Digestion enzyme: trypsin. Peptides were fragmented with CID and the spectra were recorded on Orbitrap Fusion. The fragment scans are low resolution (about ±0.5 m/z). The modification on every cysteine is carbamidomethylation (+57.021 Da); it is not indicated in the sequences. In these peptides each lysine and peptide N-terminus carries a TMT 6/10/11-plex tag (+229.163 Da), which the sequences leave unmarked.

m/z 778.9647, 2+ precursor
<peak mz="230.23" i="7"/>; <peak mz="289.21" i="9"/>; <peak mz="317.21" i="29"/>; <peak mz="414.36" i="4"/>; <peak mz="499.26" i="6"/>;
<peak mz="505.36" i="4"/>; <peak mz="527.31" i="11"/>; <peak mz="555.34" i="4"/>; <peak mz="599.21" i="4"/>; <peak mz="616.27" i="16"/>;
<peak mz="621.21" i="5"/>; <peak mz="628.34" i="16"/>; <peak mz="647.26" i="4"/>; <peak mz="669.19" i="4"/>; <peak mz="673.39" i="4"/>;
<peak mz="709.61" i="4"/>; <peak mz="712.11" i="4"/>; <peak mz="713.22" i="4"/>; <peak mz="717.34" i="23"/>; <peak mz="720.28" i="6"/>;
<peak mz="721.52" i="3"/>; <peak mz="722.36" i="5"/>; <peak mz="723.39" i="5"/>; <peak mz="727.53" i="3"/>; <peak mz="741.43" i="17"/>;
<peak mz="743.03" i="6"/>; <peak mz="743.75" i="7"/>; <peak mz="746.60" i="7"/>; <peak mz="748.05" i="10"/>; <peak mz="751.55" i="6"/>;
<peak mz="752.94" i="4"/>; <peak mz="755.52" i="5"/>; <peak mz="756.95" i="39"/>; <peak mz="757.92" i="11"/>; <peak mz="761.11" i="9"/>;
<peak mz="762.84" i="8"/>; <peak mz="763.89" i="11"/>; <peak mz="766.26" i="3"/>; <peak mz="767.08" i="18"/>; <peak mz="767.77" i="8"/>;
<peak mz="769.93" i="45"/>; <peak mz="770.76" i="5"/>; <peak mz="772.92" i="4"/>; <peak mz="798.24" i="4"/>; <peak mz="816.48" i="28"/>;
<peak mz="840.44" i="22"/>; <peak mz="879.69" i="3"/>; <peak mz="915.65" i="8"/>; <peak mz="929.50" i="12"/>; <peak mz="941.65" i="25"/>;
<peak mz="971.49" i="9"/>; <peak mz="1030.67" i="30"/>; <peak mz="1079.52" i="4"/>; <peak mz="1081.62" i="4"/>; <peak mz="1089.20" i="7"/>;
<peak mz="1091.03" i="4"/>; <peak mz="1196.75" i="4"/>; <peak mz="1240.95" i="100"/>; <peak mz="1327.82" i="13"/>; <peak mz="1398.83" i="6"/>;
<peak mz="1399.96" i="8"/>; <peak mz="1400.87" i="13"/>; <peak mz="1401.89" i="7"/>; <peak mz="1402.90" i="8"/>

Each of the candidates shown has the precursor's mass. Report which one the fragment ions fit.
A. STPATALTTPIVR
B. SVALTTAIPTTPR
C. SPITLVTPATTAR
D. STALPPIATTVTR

Answer: C, SPITLVTPATTAR.

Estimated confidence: 99%
Assignments: 769.93 -> p-H2O²⁺, 1030.67 -> y10, 317.21 -> b1, 816.48 -> y8, 941.65 -> b7, 717.34 -> y7, 840.44 -> b6, 741.43 -> b5, 616.27 -> y6, 628.34 -> b4, 929.50 -> y9, 527.31 -> b3, 289.21 -> a1, 499.26 -> a3, 723.39 -> b5-H2O, 1081.62 -> a9, 599.21 -> y6-NH3, 414.36 -> b2